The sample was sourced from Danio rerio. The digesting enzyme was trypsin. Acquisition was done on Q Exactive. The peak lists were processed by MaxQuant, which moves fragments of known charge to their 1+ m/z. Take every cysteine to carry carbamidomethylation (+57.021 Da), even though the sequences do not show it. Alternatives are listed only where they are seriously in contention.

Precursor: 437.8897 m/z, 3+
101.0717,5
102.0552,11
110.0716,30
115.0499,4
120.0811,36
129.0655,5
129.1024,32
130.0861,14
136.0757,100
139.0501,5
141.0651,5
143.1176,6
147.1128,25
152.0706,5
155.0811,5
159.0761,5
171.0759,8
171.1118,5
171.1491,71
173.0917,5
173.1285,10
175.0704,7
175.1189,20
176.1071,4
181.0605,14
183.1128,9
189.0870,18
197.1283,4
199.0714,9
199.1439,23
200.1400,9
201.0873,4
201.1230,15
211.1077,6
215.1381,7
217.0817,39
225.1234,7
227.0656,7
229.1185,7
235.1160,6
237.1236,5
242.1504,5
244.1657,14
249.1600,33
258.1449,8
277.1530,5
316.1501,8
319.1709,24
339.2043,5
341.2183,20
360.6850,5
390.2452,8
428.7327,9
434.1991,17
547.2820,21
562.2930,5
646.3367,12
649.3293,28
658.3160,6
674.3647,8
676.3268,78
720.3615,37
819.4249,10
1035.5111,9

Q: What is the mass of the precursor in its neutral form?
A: With 1.00728 as the proton mass, (m/z − 1.00728) × 3 = 1310.647 Da.

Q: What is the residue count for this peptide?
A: 12 residues in total.

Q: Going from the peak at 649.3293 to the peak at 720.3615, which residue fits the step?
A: Difference 71.0322, in line with alanine (A) (residue mass 71.0371).

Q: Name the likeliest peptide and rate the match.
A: YLSEVASGDSKR - almost certain

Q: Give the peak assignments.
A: {"102.0552": "immonium E", "136.0757": "immonium Y", "175.1189": "y1", "249.1600": "a2", "258.1449": "internal VAS", "277.1530": "b2", "316.1501": "internal SEV", "360.6850": "y7 2+", "390.2452": "y3", "562.2930": "y5", "649.3293": "y6", "720.3615": "y7", "819.4249": "y8", "1035.5111": "y10"}